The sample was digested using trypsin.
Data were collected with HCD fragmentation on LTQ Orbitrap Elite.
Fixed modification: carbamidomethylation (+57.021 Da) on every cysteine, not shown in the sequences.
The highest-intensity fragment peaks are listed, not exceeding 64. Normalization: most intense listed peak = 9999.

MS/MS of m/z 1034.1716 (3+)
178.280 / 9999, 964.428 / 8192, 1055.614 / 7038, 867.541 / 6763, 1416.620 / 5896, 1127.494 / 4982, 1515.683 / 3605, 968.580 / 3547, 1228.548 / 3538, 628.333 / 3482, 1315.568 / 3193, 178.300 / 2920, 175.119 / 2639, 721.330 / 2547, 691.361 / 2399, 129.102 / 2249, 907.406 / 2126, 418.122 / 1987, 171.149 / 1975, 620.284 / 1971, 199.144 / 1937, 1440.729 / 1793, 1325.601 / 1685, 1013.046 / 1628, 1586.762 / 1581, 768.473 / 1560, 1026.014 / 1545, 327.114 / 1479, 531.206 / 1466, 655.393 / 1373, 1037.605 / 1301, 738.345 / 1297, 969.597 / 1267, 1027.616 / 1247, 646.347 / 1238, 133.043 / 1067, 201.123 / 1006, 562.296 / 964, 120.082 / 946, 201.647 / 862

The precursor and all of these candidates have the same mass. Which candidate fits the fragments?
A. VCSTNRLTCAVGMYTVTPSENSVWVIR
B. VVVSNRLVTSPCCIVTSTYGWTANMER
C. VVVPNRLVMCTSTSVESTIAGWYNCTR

B

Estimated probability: 99%
Fragment assignments: y(8)+ = 964.428; b(10)+ = 1055.614; b(8)+ = 867.541; y(12)+ = 1416.620; y(9)+ = 1127.494; y(13)+ = 1515.683; b(9)+ = 968.580; y(10)+ = 1228.548; y(11)+ = 1315.568; y(1)+ = 175.119; y(6)+ = 721.330; y(7)+ = 907.406; internal PCC = 418.122; a(2)+ = 171.149; y(5)+ = 620.284; b(2)+ = 199.144; b(7)+ = 768.473; internal PCCI = 531.206; b(6)+ = 655.393; b(10)-H2O+ = 1037.605; immonium C(cam) = 133.043; internal VT = 201.123